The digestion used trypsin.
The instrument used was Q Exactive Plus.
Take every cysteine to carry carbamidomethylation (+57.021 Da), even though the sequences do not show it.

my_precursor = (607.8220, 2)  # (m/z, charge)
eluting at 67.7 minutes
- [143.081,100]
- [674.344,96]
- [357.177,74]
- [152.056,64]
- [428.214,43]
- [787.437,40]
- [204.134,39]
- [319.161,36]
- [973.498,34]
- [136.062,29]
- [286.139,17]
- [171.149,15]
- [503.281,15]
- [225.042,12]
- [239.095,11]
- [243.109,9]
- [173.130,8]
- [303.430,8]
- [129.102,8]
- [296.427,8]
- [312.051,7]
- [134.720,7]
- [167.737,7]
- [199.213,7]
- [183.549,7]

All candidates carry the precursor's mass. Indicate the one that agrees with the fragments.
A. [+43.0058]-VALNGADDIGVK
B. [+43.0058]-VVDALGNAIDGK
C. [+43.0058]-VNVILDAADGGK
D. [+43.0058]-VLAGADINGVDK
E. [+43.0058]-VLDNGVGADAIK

Pick B, [+43.0058]-VVDALGNAIDGK.

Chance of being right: 90%
Marked peaks:
129.102	y1-H2O
143.081	b1
204.134	y2
243.109	internal-GNA
286.139	internal-VDA
319.161	y3
357.177	b3
428.214	b4
503.281	y5
674.344	y7
787.437	y8
973.498	y10